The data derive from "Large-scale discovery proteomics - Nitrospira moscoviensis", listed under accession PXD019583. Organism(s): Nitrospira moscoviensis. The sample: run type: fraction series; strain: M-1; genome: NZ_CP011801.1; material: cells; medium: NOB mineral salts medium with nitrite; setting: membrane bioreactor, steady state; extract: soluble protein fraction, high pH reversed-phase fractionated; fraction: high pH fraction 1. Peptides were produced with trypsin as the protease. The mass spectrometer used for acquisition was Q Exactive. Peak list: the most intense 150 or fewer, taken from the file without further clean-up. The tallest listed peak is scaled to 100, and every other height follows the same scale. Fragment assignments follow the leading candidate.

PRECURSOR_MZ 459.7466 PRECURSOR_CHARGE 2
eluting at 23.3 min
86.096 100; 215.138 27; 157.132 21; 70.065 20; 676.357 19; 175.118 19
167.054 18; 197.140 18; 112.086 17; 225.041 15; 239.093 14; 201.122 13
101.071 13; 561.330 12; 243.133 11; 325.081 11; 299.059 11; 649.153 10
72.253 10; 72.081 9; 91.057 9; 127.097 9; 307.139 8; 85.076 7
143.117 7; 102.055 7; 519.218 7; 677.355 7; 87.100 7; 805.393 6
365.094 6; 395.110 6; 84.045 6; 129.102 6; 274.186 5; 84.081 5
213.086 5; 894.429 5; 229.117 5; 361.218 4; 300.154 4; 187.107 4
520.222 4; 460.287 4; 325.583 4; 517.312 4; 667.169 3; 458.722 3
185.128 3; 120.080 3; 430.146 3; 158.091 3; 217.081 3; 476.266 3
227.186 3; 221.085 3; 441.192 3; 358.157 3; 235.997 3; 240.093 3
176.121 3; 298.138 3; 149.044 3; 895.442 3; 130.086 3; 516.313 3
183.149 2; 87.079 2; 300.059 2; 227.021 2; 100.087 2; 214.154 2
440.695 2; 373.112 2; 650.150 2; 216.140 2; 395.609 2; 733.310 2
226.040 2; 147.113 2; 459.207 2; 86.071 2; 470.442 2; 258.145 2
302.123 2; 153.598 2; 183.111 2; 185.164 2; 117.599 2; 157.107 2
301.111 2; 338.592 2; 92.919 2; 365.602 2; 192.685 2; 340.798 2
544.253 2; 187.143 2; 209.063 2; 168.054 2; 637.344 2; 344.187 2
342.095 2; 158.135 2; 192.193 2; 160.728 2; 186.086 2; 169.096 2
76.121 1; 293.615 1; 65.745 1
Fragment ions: 72.08 V immonium, 84.05 E-H2O immonium, 86.10 L/I immonium, 87.10 L/I immonium iso1, 102.06 E immonium, 112.09 R-NH3 immonium, 157.11 y1-H2O, 158.09 y1-NH3, 175.12 y1, 176.12 y1 iso1, 215.14 a2, 216.14 a2 iso1, 243.13 b2, 274.19 y2, 344.19 y3-NH3, 358.16 b3, 361.22 y3, 441.19 b4-H2O, 561.33 y5, 676.36 y6, 677.36 y6 iso1, 805.39 y7
Possible peptides: {"LEDTVSVR": 0.99}
Mods: none; Formula: C38H67N11O15; Theoretical neutral mass: 917.4818 Da; Precursor error: -3.4 ppm; Matched intensity: 40%; Backbone bonds with an ion: 6 of 7; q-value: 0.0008; Source protein: 4-diphosphocytidyl-2-C-methyl-D-erythritol kinase (ispE, A0A0K2G7X7); Residues: 45-52; Taxon: Nitrospira moscoviensis; Observed mass: 917.479 Da; Stretches of unproven order: T4-V5